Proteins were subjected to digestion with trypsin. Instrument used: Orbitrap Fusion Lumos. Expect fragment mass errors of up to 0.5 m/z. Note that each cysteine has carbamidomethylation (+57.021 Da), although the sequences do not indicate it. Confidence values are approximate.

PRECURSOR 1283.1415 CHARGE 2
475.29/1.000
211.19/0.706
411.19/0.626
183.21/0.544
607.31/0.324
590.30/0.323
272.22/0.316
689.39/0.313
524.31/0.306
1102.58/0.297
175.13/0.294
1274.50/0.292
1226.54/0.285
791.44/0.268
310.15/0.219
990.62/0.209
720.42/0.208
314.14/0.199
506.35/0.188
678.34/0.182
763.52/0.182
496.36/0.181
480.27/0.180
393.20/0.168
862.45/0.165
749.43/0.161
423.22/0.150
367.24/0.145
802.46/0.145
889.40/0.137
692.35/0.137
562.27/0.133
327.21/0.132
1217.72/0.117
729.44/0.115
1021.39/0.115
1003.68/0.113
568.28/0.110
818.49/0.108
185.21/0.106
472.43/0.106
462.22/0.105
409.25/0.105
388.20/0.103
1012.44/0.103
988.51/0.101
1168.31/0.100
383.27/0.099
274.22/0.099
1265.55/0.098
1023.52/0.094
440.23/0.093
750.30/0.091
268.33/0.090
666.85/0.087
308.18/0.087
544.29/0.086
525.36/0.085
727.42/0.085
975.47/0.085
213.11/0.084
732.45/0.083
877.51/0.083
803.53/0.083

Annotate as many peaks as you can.
475.29 is y4; 211.19 is b2; 183.21 is a2; 590.30 is y5; 689.39 is y6; 524.31 is b5; 1102.58 is y10; 175.13 is y1; 791.44 is b8; 990.62 is b10; 720.42 is b7; 506.35 is b5-H2O; 763.52 is a8; 496.36 is a5; 862.45 is b9; 423.22 is b4; 802.46 is y7; 692.35 is a7; 1217.72 is y11 or y24-H2O 2+; 388.20 is y3; 988.51 is y9; 274.22 is y2; 308.18 is b3; 525.36 is b5 M+1; 803.53 is y7 M+1

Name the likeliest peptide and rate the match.
1) LPPDTPVAAQTSIGDNGEIVDSNVR 0.99

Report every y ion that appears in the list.
y1, y2, y3, y4, y5, y6, y7, y9 and y10.

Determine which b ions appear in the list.
b2, b3, b4, b5, b7, b8, b9 and b10.

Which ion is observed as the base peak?
m/z: 475.29 | Ion: y4 | Description: the last 4 residues (SNVR), charge 1+

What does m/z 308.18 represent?
Assignment for m/z 308.18: b3, i.e. the first 3 residues (LPP), charge 1+.